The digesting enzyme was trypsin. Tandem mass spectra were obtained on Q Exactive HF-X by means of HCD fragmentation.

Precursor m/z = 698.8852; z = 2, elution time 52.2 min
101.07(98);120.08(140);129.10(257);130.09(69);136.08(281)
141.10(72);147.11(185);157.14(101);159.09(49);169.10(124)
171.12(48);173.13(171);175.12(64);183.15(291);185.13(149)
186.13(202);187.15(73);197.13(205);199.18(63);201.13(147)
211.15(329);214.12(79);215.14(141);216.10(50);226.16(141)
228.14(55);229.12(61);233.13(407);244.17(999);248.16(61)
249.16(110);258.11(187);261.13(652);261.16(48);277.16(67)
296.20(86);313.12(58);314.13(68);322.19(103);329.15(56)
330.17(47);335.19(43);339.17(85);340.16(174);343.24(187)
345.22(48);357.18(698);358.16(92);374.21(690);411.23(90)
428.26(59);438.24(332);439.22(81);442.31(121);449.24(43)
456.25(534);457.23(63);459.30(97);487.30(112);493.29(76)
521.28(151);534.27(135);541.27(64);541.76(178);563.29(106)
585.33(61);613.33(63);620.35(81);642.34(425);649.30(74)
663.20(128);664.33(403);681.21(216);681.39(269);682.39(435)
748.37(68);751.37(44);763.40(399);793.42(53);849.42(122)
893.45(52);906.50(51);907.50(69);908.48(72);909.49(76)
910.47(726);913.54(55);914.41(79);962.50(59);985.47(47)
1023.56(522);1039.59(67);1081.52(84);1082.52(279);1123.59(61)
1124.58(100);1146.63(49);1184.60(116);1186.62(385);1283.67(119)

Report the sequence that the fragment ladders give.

The precursor at m/z 698.8852 with charge 2+ has a neutral mass of 1395.756 Da.

y ladder, starting at 19.018 for water plus a proton, read from the C-terminus:
y1 147.11: +128.09 = K
y2 248.16: +101.05 = T
y3 335.19: +87.03 = S
y4 449.24: +114.05 = N
y5 563.29: +114.05 = N
y6 664.33: +101.04 = T
y7 763.40: +99.07 = V
y8 910.47: +147.07 = F
y9 1023.56: +113.09 = L/I
y10 1186.62: +163.06 = Y
y11 1283.67: +97.05 = P
Gap from the last y ion to MH+: 113.09 = L/I

Reading the b ions from the N-terminus, with a proton (1.007) as the start:
b2 211.15: +210.14 = a gap consistent with L/I + P
b3 374.21: +163.06 = Y
b4 487.30: +113.09 = L/I

With a calculated mass of 1395.740 Da, IPYLFVTNNSTK is the matched peptide. Telling L from I takes more than these masses.

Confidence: high, 99%
Annotation: 147.11 -> y1, 248.16 -> y2, 335.19 -> y3, 449.24 -> y4, 563.29 -> y5, 664.33 -> y6, 763.40 -> y7, 910.47 -> y8, 1023.56 -> y9, 1186.62 -> y10, 1283.67 -> y11, 642.34 -> y11 2+, 211.15 -> b2, 374.21 -> b3, 487.30 -> b4, 129.10 -> y1-H2O, 130.09 -> y1-NH3, 893.45 -> y8-NH3, 183.15 -> a2, 459.30 -> a4, 521.28 -> int. PYLF, 620.35 -> int. PYLFV, 120.08 -> imm. F, 136.08 -> imm. Y